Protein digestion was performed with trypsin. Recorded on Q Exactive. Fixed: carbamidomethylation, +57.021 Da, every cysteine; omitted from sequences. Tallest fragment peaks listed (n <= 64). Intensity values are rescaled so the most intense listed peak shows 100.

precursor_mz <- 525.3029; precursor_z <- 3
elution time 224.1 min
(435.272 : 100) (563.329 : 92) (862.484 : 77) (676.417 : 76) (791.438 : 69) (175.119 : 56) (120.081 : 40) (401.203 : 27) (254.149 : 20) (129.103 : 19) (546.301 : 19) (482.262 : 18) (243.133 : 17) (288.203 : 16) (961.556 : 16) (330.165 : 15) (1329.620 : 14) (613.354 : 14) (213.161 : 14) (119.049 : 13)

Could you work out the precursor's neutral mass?
By the relation M = (m/z − 1.00728) × 3, M is 1572.887 Da.

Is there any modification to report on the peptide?
None.

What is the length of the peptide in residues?
Its length is 14 residues.

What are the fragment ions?
  175.119 y1+
  288.203 y2+
  435.272 y3+
  563.329 y4+
  676.417 y5+
  791.438 y6+
  862.484 y7+
  961.556 y8+
  401.203 b4+
  613.354 b6+
  546.301 y4-NH3+
  254.149 b3-H2O+
  482.262 b5-H2O+
  213.161 int(VL)
  243.133 int(LE)
  330.165 int(SLE)
  120.081 immonium F

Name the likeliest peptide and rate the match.
1. ASLEVLVADLQFLR (prob. 0.99)

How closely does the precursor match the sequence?
The error is -0.4 ppm, given a calculated m/z of 525.3031.